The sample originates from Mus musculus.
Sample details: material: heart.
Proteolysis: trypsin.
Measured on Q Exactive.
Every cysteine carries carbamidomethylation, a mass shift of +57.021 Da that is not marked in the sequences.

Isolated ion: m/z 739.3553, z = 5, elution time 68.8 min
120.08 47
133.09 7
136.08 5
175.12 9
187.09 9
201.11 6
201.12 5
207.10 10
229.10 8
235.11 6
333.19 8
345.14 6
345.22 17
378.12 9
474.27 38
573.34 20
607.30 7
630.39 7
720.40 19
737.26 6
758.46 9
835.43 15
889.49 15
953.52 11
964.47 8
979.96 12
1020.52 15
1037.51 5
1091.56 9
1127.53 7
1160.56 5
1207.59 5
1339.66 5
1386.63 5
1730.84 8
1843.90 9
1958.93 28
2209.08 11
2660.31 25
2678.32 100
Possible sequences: {"MMDFETFLPMLQHISKNKDTGTYEDFVEGLR": "90%"}
Modified residues: none
Calculated monoisotopic mass: 3691.7361 Da
Error: +1.1 ppm
Share of listed intensity explained: 75%
Cleavages seen: 13 of 30
Precursor neutral mass: 3691.740 Da
Fragment matches:
m/z 175.12: y1
m/z 345.22: y3
m/z 474.27: y4
m/z 573.34: y5
m/z 720.40: y6
m/z 835.43: y7
m/z 964.47: y8
m/z 1127.53: y9
m/z 1386.63: y12
m/z 1958.93: y17
m/z 979.96: y17 2+
m/z 2209.08: y19
m/z 2678.32: y23
m/z 1339.66: y23 2+
m/z 378.12: b3
m/z 1160.56: y20-NH3 2+
m/z 2660.31: y23-H2O
m/z 737.26: b6-H2O
m/z 201.11: internal PM-CO
m/z 201.12: internal IS
m/z 229.10: internal PM
m/z 607.30: internal PMLQH
m/z 120.08: Imm-F
m/z 136.08: Imm-Y